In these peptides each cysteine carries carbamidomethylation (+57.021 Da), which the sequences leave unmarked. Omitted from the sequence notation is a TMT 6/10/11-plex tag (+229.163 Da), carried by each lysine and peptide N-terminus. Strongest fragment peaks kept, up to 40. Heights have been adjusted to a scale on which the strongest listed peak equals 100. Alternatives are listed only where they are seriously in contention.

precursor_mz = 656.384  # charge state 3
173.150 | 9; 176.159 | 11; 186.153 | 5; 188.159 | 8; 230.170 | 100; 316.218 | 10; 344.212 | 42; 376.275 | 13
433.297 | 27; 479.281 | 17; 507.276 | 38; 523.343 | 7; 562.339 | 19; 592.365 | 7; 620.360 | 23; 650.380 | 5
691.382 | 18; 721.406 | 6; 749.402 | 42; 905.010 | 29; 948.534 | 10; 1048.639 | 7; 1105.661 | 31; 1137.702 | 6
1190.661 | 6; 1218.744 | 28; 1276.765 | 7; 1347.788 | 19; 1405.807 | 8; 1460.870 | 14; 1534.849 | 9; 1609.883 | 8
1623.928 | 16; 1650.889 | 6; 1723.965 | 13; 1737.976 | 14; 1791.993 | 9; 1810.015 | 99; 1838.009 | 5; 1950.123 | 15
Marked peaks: 376.275 y1, 433.297 y2, 562.339 y3, 691.382 y4, 1048.639 y5, 1105.661 y6, 1218.744 y7, 1347.788 y8, 1460.870 y9, 1623.928 y10, 344.212 b1, 507.276 b2, 620.360 b3, 749.402 b4, 1276.765 b7, 1405.807 b8, 1534.849 b9, 316.218 a1, 479.281 a2, 592.365 a3, 721.406 a4, 650.380 precursor-H2O^3+, 230.170 whole tag
Suggested sequence: NYIEIGKEEGK, probability 99%
Modifications: only the fixed ones | Chemical formula: C80[13C]12H150N17[15N]3O26 | Bond coverage: 10 of 10 | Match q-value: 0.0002 | Organism: Staphylococcus aureus | Residues whose order the peaks leave open: none

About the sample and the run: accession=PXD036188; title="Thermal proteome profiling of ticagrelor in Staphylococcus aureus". The material is from Staphylococcus aureus. Sample conditions: tmt mix: ticagrelor doses and temperatures (2D thermal proteome profiling). Enzyme used for proteolysis: trypsin. The mass spectrometer was Q Exactive.